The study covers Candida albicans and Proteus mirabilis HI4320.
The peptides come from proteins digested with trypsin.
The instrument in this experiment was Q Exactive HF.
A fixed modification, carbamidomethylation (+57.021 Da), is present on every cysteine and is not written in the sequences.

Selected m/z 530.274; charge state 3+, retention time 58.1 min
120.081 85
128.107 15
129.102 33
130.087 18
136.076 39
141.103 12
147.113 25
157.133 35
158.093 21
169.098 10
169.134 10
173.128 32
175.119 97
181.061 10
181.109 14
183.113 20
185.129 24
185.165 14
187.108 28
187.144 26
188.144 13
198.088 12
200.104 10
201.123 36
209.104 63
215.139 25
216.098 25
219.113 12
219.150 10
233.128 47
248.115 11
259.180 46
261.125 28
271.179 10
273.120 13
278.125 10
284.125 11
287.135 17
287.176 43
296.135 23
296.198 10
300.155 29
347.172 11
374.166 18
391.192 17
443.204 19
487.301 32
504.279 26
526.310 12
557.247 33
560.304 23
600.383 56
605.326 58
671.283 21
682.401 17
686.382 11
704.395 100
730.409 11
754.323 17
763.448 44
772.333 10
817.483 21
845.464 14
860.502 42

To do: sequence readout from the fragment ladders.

Precursor m/z 530.274 at 3+ works out to 1587.800 Da neutral mass.

y-ion ladder, read starting at the C-terminus, from H2O plus a proton (19.018):
y1 175.119: +156.101 = R
y3 391.192: +216.073 = a gap (could be D + T, or E + S, in either order)
y4 504.279: +113.087 = L/I
y5 605.326: +101.047 = T
y6 704.395: +99.069 = V
y7 817.483: +113.088 = L/I
Final y -> MH+: 771.32 = an unresolved gap

Series: b; read from: N-terminus; start: a proton (1.007):
b2 209.104: +208.097 = a gap (could be A + H, in either order)
b3 296.135: +87.031 = S
b4 443.204: +147.069 = F
b5 557.247: +114.043 = N
b6 671.283: +114.036 = N
b7 772.333: +101.050 = T

These steps get as far as [208.097 Da]SFNNTLVTL[216.073 Da]R, leaving the gaps open. L = Leu or Ile.

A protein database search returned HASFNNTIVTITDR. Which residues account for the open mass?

The gap of 208.097 is HA, calculated 208.096.
The gap of 216.073 is TD, calculated 216.075.
Its calculated mass is 1587.801 Da, and the precursor gives 1587.800.

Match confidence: high, 99%
Peak labels: 120.081 is imm(F); 158.093 is y1-NH3; 173.128 is int. VT-CO; 175.119 is y1; 181.109 is a2; 183.113 is int. VT-H2O; 187.144 is int. TI-CO; 198.088 is int. NT-H2O; 201.123 is int. VT; 209.104 is b2; 215.139 is int. TI; 216.098 is int. NT; 273.120 is y2-NH3; 278.125 is b3-H2O; 296.135 is b3; 374.166 is y3-NH3; 391.192 is y3; 443.204 is b4; 504.279 is y4; 557.247 is b5; 605.326 is y5; 671.283 is b6; 686.382 is y6-H2O; 704.395 is y6; 754.323 is b7-H2O; 772.333 is b7; 817.483 is y7